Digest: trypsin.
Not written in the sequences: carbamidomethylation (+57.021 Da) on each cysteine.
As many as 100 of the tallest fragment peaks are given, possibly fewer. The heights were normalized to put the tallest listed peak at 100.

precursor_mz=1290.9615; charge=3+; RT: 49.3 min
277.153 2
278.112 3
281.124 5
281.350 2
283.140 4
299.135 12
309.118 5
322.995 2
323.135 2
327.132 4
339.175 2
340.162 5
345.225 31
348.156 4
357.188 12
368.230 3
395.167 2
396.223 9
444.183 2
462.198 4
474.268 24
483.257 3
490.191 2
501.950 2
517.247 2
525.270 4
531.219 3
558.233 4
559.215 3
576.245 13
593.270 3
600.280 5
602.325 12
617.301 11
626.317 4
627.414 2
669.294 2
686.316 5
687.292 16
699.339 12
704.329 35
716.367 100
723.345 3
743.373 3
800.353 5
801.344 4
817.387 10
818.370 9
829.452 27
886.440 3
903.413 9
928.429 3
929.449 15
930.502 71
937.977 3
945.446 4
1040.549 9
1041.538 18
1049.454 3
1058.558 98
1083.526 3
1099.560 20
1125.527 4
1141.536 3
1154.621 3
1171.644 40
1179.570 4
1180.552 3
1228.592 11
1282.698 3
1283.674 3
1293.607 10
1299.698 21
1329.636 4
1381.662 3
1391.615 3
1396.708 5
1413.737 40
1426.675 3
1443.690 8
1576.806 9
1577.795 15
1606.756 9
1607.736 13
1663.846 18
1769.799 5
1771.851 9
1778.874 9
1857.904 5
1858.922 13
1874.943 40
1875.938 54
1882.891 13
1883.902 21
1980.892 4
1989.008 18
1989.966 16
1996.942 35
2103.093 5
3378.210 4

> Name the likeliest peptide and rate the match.
KNNPYSPQGIETNYYLNPNSYNQIQTINQELGR
Estimated confidence: very high

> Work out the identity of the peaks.
| m/z | ion |
|---|---|
| 277.153 | int. YL |
| 278.112 | int. NY |
| 281.124 | int. PNS-H2O |
| 283.140 | int. PQG |
| 299.135 | int. PNS |
| 327.132 | int. YY |
| 339.175 | b(3)-H2O |
| 340.162 | b(3)-NH3 |
| 345.225 | y(3) |
| 348.156 | int. PYS |
| 357.188 | b(3) |
| 396.223 | int. PQGI |
| 462.198 | int. NPYS |
| 474.268 | y(4) |
| 525.270 | int. PQGIE |
| 576.245 | int. PNSYN |
| 600.280 | b(5)-NH3 |
| 602.325 | y(5) |
| 617.301 | b(5) |
| 626.317 | int. PQGIET |
| 686.316 | b(6)-H2O |
| 699.339 | y(6)-NH3 |
| 704.329 | b(6) |
| 716.367 | y(6) |
| 829.452 | y(7) |
| 929.449 | b(8) |
| 930.502 | y(8) |
| 937.977 | y(16)++ |
| 1040.549 | y(9)-H2O |
| 1041.538 | y(9)-NH3 |
| 1058.558 | y(9) |
| 1099.560 | b(10) |
| 1154.621 | y(10)-NH3 |
| 1171.644 | y(10) |
| 1228.592 | b(11) |
| 1282.698 | y(11)-NH3 |
| 1299.698 | y(11) |
| 1329.636 | b(12) |
| 1396.708 | y(12)-NH3 |
| 1413.737 | y(12) |
| 1426.675 | b(13)-NH3 |
| 1443.690 | b(13) |
| 1576.806 | y(13) |
| 1577.795 | y(13) M+1 |
| 1606.756 | b(14) |
| 1607.736 | b(14) M+1 |
| 1663.846 | y(14) |
| 1769.799 | b(15) |
| 1857.904 | y(16)-NH3 |
| 1874.943 | y(16) |
| 1875.938 | y(16) M+1 |
| 1882.891 | b(16) |
| 1883.902 | b(16) M+1 |
| 1989.008 | y(17) |
| 1996.942 | b(17) |

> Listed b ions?
b3, b5, b6, b8, b10, b11, b12, b13, b14, b15, b16 and b17.